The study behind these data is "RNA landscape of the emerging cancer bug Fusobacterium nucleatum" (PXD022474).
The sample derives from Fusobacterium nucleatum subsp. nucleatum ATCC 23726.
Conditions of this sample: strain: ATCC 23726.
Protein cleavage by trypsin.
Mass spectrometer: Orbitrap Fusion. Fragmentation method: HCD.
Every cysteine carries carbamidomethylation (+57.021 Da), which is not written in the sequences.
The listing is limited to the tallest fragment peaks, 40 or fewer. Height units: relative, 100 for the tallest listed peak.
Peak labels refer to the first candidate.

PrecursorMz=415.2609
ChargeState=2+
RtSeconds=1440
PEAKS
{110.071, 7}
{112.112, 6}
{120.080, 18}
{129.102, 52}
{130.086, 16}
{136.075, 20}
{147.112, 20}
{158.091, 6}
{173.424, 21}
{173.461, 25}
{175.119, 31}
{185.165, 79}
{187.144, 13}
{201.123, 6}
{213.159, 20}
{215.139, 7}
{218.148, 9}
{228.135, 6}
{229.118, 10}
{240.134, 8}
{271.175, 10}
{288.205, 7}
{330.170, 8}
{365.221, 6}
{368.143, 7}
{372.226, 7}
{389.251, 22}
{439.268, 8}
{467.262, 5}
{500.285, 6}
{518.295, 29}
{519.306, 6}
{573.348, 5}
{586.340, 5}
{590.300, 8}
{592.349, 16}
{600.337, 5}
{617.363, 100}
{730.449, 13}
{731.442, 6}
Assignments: 617.36 is y5, 185.17 is a2, 175.12 is y1, 518.30 is y4, 389.25 is y3, 213.16 is b2, 187.14 is internal TI-CO, 730.45 is y6, 229.12 is internal VE, 271.18 is y2-NH3, 215.14 is internal TI, 372.23 is y3-NH3, 288.21 is y2, 158.09 is y1-NH3, 500.29 is y4-H2O, 201.12 is internal VE-CO, 600.34 is y5-NH3
Ranking:
#1 VIVETIR [high, 99%]
Modified residues: none
Chemical formula: C37H68N10O11
Explained intensity: 56%
Bond coverage: 6 of 6
Source protein: PSP1 C-terminal domain protein (yaaT, D5REE9)
Location: 54-60
Protein's organism: Fusobacterium nucleatum
Observed mass: 828.507 Da